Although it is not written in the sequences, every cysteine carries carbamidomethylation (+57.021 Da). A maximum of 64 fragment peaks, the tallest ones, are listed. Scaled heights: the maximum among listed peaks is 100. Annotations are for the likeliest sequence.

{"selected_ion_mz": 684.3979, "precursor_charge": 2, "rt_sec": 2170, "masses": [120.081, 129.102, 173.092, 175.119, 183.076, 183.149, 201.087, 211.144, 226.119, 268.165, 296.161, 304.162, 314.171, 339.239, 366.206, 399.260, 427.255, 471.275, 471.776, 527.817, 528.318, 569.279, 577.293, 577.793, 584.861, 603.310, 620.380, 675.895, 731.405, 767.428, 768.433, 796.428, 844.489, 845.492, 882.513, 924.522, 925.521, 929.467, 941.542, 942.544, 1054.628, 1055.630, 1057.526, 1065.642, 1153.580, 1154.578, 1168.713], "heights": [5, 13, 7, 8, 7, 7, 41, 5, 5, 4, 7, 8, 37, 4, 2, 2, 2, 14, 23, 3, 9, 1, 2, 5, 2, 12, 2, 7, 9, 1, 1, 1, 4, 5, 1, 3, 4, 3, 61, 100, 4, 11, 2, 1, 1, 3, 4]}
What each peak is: y1 (175.12), y2 (304.16), y5 (603.31), y6 (731.41), y6^2 (366.21), y7 (844.49), y8 (941.54), y8^2 (471.28), y9 (1054.63), y9^2 (527.82), b2 (201.09), b3 (314.17), b4 (427.26), y8-NH3 (924.52), b2-H2O (183.08), b3-H2O (296.16), a2 (173.09), a4 (399.26), int(LP-CO) (183.15), int(LP) (211.14), int(PLK) (339.24), y8-NH3 isotope (925.52)
Interpretation: EALLPLKGLEER [high, 99%]
PTMs: none; Elemental formula: C61H106N16O19; Calculated monoisotopic mass: 1366.7820 Da; Bond coverage: 8 of 11; From protein: Fatty acid synthase (FASN, P49327); Protein positions: 2385-2396; Organism: Homo sapiens; Observed mass: 1366.781 Da; Order not fixed by the main ion series: E1-A2, G8-E10

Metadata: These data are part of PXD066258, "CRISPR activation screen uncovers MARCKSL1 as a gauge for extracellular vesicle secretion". The sample material stems from Homo sapiens. The digesting enzyme was trypsin. Fragmentation by HCD.